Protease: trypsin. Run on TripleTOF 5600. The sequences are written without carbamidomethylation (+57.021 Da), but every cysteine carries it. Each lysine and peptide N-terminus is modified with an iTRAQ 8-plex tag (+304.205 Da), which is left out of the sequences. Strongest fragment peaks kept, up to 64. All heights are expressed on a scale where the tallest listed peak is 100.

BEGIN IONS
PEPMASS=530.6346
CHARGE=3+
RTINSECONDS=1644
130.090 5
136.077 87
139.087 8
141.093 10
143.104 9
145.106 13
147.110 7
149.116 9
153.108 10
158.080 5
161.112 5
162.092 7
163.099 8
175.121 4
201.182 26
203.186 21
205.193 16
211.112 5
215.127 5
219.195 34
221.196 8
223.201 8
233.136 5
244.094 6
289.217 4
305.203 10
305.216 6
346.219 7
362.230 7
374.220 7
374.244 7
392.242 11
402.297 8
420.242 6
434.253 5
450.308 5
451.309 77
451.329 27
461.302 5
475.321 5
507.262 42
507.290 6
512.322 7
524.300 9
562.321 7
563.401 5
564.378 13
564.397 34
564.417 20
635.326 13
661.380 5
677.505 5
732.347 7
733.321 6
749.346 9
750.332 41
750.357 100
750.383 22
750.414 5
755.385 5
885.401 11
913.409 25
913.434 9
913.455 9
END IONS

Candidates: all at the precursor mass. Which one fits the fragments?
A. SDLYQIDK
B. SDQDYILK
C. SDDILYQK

SDQDYILK, choice B.

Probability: 99%
Marked peaks:
- 136.077: immonium Y
- 392.242: b_1+
- 451.309: y_1+
- 507.262: b_2+
- 564.397: y_2+
- 635.326: b_3+
- 732.347: b_4-H2O+
- 733.321: b_4-NH3+
- 750.357: b_4+
- 913.409: b_5+